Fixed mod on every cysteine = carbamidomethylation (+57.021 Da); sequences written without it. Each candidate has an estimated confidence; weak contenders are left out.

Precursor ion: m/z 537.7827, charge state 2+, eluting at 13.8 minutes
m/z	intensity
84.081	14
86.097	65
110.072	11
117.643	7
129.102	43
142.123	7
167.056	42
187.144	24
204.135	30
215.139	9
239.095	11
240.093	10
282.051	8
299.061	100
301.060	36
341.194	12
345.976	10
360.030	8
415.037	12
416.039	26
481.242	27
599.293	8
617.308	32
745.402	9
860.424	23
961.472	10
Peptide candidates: {"LTDKEFHGK": "99%"}
Modifications: none
Molecular formula: C48H75N13O15
Calculated mass: 1073.5506 Da
Explained intensity: 53%
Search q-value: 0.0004
From protein: CD109 antigen (DPMN_116580, A0A9D4QU28)
Location: 312-320
Species: Dreissena polymorpha
Neutral mass: 1073.551 Da
Order not shown by the fragments: E5-F6, G8-K9
Peaks accounted for: 204.135 -> y2, 341.194 -> y3, 617.308 -> y5, 745.402 -> y6, 860.424 -> y7, 961.472 -> y8, 481.242 -> y8^2, 215.139 -> b2, 129.102 -> y1-H2O, 599.293 -> y5-H2O, 187.144 -> a2, 84.081 -> imm. K-NH3, 86.097 -> imm. L/I, 110.072 -> imm. H

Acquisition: Sample species: Dreissena polymorpha. Digestion protease: trypsin. Spectra from Q Exactive HF.